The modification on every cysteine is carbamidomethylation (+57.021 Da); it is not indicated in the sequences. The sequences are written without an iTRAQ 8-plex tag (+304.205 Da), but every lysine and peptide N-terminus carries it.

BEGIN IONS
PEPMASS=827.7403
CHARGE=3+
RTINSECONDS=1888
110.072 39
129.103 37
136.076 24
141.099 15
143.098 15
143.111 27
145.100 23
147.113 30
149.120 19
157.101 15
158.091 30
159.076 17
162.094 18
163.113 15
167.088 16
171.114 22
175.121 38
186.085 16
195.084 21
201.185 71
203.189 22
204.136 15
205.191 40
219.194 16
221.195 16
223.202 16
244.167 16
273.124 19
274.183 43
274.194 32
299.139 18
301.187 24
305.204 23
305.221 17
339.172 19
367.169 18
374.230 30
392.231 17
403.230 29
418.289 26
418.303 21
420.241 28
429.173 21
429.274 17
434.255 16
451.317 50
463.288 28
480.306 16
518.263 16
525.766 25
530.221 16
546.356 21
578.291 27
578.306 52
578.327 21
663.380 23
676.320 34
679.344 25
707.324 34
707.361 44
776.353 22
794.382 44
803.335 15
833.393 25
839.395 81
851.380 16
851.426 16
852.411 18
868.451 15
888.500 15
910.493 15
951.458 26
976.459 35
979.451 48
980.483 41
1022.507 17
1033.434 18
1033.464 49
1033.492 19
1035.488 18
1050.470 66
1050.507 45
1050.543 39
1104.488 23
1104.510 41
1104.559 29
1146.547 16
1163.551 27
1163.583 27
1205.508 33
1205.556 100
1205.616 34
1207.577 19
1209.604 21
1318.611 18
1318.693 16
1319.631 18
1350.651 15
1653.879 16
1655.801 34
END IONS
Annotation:
mz,ion
110.07,imm(H)
136.08,imm(Y)
158.09,y1-NH3
175.12,y1
274.18,y2
403.23,y3
463.29,b2
518.26,y4
578.31,b3
676.32,y6
707.36,b4
794.38,b5
833.39,b6-H2O
839.40,y7
976.46,y8
979.45,b7
1022.51,a8
1033.46,y9
1050.51,b8
1104.51,y10
1146.55,b9-NH3
1163.58,b9
1205.56,y11
Sequences that fit:
1. SADESGQALLTAGHYASDEVR (prob. 99%)
Modified residues: only the fixed ones
Formula: C97[13C]7H165N30[15N]O39
Theoretical neutral mass: 2480.2086 Da
Explained intensity: 34%
From protein: Spectrin alpha, non-erythrocytic 1 (SPTAN1, A0ABI8AFI9)
Residues: 419-439
Taxon: Felis catus

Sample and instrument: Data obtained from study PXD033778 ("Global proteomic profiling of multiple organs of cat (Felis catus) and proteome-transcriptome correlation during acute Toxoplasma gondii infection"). The sample comes from Felis catus. The proteins had been digested by trypsin. Analysis was carried out on TripleTOF 5600.